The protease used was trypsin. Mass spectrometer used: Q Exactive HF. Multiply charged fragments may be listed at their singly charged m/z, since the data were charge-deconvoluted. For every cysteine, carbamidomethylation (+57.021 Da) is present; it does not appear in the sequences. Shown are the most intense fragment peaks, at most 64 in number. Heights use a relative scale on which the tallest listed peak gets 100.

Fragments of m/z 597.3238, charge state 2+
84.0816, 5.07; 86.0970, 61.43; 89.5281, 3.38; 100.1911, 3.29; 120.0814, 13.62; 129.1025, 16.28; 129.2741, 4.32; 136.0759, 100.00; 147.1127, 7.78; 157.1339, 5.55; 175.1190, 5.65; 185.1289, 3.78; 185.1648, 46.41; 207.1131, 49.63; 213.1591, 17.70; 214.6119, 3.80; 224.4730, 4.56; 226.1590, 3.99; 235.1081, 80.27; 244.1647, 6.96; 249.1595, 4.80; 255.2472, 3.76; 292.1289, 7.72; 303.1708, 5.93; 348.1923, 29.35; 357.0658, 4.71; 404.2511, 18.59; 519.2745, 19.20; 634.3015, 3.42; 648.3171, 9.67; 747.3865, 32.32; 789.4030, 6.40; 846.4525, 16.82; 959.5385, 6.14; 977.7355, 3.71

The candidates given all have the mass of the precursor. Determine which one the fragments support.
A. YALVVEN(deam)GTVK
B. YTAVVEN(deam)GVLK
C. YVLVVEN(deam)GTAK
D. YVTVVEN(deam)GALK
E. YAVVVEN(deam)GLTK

It's A: YALVVEN(deam)GTVK.

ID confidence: 0.99
Peak annotations:
- imm(K-NH3), 84.0816
- imm(L/I), 86.0970
- y1-H2O+, 129.1025
- imm(Y), 136.0759
- y1+, 147.1127
- internal AL-CO, 157.1339
- internal AL, 185.1289
- internal LV-CO, 185.1648
- a2+, 207.1131
- internal LV, 213.1591
- b2+, 235.1081
- b3+, 348.1923
- y4+, 404.2511
- y5+, 519.2745
- y6+, 648.3171
- y7+, 747.3865
- y8+, 846.4525
- y9+, 959.5385